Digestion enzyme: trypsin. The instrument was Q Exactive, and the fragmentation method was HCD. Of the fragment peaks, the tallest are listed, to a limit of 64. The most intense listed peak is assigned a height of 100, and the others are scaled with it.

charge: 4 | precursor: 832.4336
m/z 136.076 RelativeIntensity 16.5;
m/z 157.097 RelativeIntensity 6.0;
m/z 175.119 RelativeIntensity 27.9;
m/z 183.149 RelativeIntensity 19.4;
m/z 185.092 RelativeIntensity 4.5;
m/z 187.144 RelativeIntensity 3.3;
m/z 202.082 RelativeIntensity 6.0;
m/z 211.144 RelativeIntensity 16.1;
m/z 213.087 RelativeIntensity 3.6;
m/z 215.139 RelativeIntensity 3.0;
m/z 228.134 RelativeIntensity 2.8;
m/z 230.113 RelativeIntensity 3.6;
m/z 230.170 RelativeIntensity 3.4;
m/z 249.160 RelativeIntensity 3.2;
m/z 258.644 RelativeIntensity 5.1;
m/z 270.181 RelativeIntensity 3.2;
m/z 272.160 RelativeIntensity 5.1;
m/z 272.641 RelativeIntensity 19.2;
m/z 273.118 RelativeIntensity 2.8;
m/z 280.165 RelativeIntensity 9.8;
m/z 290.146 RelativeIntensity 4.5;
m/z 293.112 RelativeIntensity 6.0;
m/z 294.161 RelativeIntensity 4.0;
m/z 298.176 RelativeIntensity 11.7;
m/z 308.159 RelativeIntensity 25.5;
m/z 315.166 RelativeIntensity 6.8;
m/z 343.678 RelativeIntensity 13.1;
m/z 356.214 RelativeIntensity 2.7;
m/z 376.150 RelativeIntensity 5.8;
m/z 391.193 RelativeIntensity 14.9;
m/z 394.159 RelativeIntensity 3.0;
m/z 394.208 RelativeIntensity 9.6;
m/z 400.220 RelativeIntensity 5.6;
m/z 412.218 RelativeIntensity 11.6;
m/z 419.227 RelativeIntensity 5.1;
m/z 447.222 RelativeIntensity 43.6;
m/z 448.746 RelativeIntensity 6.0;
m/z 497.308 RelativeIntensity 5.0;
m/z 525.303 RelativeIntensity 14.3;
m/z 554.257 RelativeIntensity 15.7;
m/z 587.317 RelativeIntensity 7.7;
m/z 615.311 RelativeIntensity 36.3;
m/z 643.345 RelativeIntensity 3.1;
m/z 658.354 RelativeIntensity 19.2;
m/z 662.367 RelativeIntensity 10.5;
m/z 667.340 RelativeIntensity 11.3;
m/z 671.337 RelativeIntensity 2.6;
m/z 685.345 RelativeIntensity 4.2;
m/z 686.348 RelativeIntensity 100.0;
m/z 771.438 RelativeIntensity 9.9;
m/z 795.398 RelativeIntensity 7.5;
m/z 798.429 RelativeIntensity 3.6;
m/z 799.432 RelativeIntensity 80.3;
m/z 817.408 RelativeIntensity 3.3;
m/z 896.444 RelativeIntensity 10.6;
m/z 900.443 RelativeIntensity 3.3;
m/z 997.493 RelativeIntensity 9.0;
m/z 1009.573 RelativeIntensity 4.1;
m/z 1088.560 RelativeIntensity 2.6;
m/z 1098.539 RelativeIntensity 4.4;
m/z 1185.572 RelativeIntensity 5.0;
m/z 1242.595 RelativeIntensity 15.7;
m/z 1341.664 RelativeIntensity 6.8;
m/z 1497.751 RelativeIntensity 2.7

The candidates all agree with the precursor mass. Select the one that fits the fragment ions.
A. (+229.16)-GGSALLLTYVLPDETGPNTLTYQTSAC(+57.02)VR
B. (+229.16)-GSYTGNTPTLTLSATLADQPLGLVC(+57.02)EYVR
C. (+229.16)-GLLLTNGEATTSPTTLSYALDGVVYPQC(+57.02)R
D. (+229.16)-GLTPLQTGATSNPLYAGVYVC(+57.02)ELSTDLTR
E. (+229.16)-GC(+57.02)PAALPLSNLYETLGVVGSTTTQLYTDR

The answer is E. The b and y ions that match come to 1 for A, 2 for B, 1 for C, 1 for D and 19 for E.

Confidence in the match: 0.99
Fragment matches: b5 686.348, b6 799.432, b2 447.222, b4 615.311, y1 175.119, int LP-CO 183.149, a5 658.354, imm Y 136.076, int LP 211.144, y11 1242.595, y4 554.257, y3 391.193, int PLSNL 525.303, int PLS 298.176, int PLSN 412.218, y5 667.340, y7 896.444, a6 771.438, int PLS-H2O 280.165, y8 997.493, a4 587.317, y6 795.398, int LSN 315.166, y12 1341.664, int SN 202.082, int YE 293.112, int GV 157.097, int YET-H2O 376.150, a2 419.227, int TLG 272.160, y10 1185.572, y2 290.146, y9 1098.539, b8 1009.573, int TQ 230.113, whole tag 230.170, int TL-CO 187.144, int LGV 270.181, int TL 215.139, int YET 394.159, y2-NH3 273.118, int NL 228.134, y14 1497.751, y12++ 671.337